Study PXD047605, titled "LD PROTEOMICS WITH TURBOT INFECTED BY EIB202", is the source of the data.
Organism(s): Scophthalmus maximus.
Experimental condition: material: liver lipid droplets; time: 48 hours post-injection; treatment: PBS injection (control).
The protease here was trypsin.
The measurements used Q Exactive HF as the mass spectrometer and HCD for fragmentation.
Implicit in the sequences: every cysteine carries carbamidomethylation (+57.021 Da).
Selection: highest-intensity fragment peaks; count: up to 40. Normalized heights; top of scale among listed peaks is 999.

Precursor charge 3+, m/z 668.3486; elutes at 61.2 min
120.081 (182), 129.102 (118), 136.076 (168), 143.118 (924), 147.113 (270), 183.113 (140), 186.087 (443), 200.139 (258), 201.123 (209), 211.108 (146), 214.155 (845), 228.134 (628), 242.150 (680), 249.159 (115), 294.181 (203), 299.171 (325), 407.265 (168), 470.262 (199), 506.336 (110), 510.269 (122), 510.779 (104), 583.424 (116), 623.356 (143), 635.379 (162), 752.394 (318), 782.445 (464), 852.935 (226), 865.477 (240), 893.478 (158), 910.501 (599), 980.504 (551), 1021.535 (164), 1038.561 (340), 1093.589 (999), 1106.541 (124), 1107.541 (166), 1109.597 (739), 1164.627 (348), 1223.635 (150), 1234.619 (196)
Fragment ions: 147.113 [y1]; 852.935 [y14++]; 186.087 [b2]; 299.171 [b3]; 129.102 [y1-H2O]; 120.081 [imm F]
Peptide candidates:
1. ANIGFEHM(ox)FEEVPIIIK: very likely
Modifications: oxidation on M8 | Molecular formula: C93H143N21O26S | Theoretical neutral mass: 2002.0234 Da | Matched intensity: 12% | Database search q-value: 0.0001 | Precursor neutral mass: 2002.024 Da | Order not shown by the fragments: A1-N2, G4-I16
Likely co-fragmented peptide: LNAQQFEVLFK, charge 2, m/z 668.87; its peaks: 228.134 [b2]; 294.181 [y2]; 407.265 [y3]; 506.336 [y4]; 635.379 [y5]; 782.445 [y6]; 910.501 [y7]; 1038.561 [y8]; 1109.597 [y9]; 1223.635 [y10]